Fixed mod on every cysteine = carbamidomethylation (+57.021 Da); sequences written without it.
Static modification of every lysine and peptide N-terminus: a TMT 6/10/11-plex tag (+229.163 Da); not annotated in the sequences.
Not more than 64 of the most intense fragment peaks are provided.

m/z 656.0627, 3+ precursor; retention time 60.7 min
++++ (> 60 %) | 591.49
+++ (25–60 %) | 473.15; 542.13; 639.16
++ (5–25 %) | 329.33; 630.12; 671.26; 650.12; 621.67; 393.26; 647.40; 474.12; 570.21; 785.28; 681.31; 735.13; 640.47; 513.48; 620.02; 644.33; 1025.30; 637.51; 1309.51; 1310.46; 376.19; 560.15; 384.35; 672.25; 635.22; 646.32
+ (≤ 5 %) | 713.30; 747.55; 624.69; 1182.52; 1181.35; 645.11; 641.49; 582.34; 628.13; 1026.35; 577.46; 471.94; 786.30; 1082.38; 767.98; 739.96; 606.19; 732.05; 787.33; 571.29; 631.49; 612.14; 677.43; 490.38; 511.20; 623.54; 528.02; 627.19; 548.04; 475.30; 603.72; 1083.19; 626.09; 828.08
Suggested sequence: QVLTPSGLGVQPSPK - confident
Mods: only the fixed ones; Elemental formula: C83[13C]8H154N20[15N]2O25; Precursor mass error: -0.1 ppm; Intensity explained: 57%; Bond coverage: 7 of 14; Protein's organism: Mus musculus; Measured neutral mass: 1965.166 Da; Residues whose order the peaks leave open: Q1-L3, P5-V10
Peak labels:
  329.33 y4 2+
  376.19 y1
  393.26 y5 2+
  473.15 y2
  474.12 y2 isotope
  542.13 b9 2+ or a3
  560.15 y3
  570.21 b3
  571.29 b3 isotope
  591.49 b10 2+
  639.16 y4-H2O or y11-H2O 2+
  650.12 p-H2O 3+
  671.26 b4
  672.25 b4 isotope
  785.28 y5
  786.30 y5 isotope

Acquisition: The sample derives from Mus musculus. Digest: trypsin. The data were collected using CID fragmentation. Fragment m/z values are accurate only to about 0.5.